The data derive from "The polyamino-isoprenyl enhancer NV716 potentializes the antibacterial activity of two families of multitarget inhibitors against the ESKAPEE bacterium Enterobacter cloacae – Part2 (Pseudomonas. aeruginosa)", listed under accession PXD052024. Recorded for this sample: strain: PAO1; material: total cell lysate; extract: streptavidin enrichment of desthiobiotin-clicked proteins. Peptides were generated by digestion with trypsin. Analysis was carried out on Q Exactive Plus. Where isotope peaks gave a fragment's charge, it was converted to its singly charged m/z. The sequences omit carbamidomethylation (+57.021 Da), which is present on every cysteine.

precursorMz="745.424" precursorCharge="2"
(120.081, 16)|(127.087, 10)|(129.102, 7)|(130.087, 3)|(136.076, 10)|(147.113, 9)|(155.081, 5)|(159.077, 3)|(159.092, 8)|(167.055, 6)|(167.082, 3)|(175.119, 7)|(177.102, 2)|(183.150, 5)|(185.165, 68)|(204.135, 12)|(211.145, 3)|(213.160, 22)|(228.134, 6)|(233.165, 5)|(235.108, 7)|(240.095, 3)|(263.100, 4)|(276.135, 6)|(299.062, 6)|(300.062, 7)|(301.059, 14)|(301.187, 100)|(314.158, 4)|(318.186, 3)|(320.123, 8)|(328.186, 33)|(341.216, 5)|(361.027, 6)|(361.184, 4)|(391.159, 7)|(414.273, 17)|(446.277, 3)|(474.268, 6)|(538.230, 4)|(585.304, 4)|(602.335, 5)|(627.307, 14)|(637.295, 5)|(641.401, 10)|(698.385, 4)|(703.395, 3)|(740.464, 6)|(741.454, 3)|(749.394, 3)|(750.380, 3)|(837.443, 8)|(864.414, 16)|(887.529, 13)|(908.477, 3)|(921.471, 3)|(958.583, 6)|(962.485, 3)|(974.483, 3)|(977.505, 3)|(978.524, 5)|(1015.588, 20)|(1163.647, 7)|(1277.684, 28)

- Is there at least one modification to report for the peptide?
  No, there is none to report.

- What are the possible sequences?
  - IVDFGAFVNILPGK 0.99

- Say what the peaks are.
  120.081: F immonium | 127.087: PG-28 internal | 129.102: y_1-18 | 130.087: y_1-17 | 147.113: y_1 | 155.081: PG internal | 183.150: LP-28 internal | 185.165: a_2 | 204.135: y_2 | 211.145: LP internal | 213.160: b_2 | 228.134: NI internal | 235.108: DF-28 internal | 263.100: DF internal | 276.135: FGA internal | 301.187: y_3 | 320.123: DFG internal | 328.186: b_3 | 341.216: NIL internal | 361.184: FVN internal | 391.159: DFGA internal | 414.273: y_4 | 474.268: FVNI internal | 585.304: b_6-18 | 641.401: y_6 | 740.464: y_7 | 750.380: b_7 | 887.529: y_8 | 958.583: y_9 | 1015.588: y_10 | 1277.684: y_12

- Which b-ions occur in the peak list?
  b2, b3 and b7.

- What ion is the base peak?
  mz=301.187; ion=y_3; description=the last 3 residues (PGK), charge 1+

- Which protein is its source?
  Polyribonucleotide nucleotidyltransferase (pnp, Q9HV59), residues 633 to 646.